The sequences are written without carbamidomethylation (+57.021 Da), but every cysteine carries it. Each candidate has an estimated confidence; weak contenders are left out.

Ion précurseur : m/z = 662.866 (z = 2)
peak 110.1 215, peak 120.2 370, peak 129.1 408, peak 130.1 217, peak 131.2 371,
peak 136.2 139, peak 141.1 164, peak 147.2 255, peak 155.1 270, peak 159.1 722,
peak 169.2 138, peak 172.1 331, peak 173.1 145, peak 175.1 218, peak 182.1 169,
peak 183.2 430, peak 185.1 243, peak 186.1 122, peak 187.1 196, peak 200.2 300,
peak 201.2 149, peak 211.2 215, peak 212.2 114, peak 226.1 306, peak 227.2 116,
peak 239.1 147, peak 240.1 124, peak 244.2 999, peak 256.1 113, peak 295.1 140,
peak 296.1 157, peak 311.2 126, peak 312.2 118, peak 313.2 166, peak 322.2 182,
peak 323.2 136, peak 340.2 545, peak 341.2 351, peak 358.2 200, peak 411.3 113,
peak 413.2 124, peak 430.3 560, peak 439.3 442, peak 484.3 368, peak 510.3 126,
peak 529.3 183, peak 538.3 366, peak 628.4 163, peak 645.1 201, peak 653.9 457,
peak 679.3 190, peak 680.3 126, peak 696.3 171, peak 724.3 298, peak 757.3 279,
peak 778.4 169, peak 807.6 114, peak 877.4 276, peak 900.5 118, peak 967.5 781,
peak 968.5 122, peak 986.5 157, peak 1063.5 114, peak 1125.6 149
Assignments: 147.2 [y1 +K], 244.2 [y2 +P], 430.3 [y3 +W], 529.3 [y4 +V], 628.4 [y5 +V], 757.3 [y6 +E], 967.5 [y8 +PL], 484.3 [y8 2+], 1125.6 [y10 +GT], 200.2 [b2 +QA], 358.2 [b4 +GT], 129.1 [y1-H2O], 226.1 [y2-H2O], 413.2 [y3-NH3], 182.1 [b2-H2O], 183.2 [b2-NH3], 239.1 [b3-H2O], 340.2 [b4-H2O], 679.3 [b7-H2O], 778.4 [b8-H2O], 877.4 [b9-H2O], 1063.5 [b10-H2O], 172.1 [a2], 653.9 [precursor-H2O 2+], 159.1 [immonium W], 968.5 [y8 isotope]
Top hit: QAGTPLEVVWPK
Confidence in the match: 0.99
Modified residues: none
Monoisotopic mass: 1323.7187 Da
Explained intensity: 55%
Residues the ladder does not order: Q1-A2, G3-T4, P5-L6

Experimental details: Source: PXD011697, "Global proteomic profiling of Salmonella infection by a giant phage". The biological source of the sample is Salmonella phage SPN3US. Sample details: material: cells; medium: M9CA medium with glucose. Peptides were generated by digestion with trypsin. The measurements were made on Orbitrap Fusion Lumos. Expect fragment mass errors of up to 0.5 m/z.